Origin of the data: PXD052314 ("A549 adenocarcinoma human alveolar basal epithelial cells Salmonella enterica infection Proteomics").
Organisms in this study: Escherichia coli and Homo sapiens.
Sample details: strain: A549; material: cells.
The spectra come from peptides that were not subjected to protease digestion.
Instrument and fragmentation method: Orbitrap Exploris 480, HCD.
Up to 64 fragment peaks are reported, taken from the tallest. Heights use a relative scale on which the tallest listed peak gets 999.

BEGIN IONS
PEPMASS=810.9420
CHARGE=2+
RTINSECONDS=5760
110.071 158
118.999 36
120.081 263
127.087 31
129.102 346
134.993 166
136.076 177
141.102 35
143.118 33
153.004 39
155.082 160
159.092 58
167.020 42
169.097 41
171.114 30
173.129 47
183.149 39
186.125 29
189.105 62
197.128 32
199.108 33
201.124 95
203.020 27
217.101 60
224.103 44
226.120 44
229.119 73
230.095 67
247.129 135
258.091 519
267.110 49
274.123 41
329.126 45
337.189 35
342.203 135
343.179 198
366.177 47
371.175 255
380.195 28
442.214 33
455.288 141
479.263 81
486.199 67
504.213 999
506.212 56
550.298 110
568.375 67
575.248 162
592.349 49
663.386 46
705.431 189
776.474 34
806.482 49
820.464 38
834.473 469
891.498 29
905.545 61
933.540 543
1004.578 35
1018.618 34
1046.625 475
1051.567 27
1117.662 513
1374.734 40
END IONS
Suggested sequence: DLLLIHEVLAPGCLD
Posterior probability: 0.90
Alternatives: n/a
Modified residues: none
Chemical formula: C73H121N17O22S
Theoretical neutral mass: 1619.8593 Da
Mass error: +6.3 ppm
Share of listed intensity explained: 72%
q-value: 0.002
Species: Homo sapiens
Order not shown by the fragments: D1-L2, P11-C13, L14-D15
Assignments:
  504.213 y(5)
  933.540 b(8)
  258.091 int PGC
  1117.662 b(10)
  1046.625 b(9)
  834.473 b(7)
  371.175 int PGCL
  705.431 b(6)
  575.248 y(6)
  155.082 int PG
  110.071 immonium H
  455.288 b(4)
  247.129 y(2)
  342.203 b(3)
  201.124 a(2)
  479.263 int IHEV
  229.119 b(2)
  486.199 y(5)-H2O
  568.375 b(5)
  189.105 int CL-CO
  905.545 a(8)
  217.101 int CL
  806.482 a(7)
  267.110 int HE
  366.177 int HEV
  329.126 int APGC
  226.120 int APG
  274.123 int GCL
  169.097 int AP
  1374.734 b(13)
  141.102 int AP-CO
  127.087 int PG-CO
  380.195 int IHE